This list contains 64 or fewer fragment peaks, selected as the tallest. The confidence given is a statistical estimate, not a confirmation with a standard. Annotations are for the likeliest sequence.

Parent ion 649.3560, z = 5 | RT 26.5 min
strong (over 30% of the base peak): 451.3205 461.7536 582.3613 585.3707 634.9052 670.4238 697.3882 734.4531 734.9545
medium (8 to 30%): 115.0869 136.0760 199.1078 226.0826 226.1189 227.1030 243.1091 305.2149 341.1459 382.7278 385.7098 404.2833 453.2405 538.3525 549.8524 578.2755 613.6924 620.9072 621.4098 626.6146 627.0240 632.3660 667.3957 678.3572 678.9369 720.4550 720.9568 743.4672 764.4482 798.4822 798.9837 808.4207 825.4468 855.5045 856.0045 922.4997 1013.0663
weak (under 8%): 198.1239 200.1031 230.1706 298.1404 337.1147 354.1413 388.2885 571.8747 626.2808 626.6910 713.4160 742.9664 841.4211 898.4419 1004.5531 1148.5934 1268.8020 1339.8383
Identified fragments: 451.3205: y(1) +K(tmtpro), 582.3613: y(2) +M, 697.3882: y(3) +D, 825.4468: y(4) +Q, 922.4997: y(5) +P, 461.7536: y(5)++, 1148.5934: y(7) +PE, 404.2833: b(1) +(tmtpro)-V, 549.8524: b(7)++, 585.3707: b(8)++ +A, 1268.8020: b(9) +V, 634.9052: b(9)++, 1339.8383: b(10) +A, 670.4238: b(10)++, 734.4531: b(11)++ +Q, 798.4822: b(12)++ +Q, 855.5045: b(13)++ +N, 808.4207: y(4)-NH3, 453.2405: y(5)-NH3++, 198.1239: int PQ-CO, 199.1078: int PE-CO, 200.1031: int AQ, 226.1189: int PQ, 227.1030: int PE, 243.1091: int QN, 298.1404: int EAP, 341.1459: int PQD, 305.2149: cleaved tag, 734.9545: b(11)++ M+1, 798.9837: b(12)++ M+1, 856.0045: b(13)++ M+1
ID: (tmtpro)-VLRPQVTAVAQQNQGEAPEPQDMK(tmtpro)
Match probability: 99%
Competing matches: none close
Mods: a TMTpro tag on the N-terminus and a TMTpro tag on K24
Formula: C127[13C]14H234N36[15N]4O44S
Calculated mass: 3241.7374 Da
Precursor error: +1.9 ppm
Explained intensity: 73%
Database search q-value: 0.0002
Protein match: Cytoplasmic dynein 1 heavy chain 1 (Dync1h1, Q9JHU4)
Position in protein: 481-504
Species: Mus musculus
Observed mass: 3241.744 Da

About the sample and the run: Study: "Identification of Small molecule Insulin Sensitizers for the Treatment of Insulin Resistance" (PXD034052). Species: Mus musculus. Recorded for this sample: multiplex: pooled TMTpro-16plex channels of mixed experimental conditions. The digesting enzyme was trypsin. Instrument used: Orbitrap Eclipse. Fragmentation used: HCD.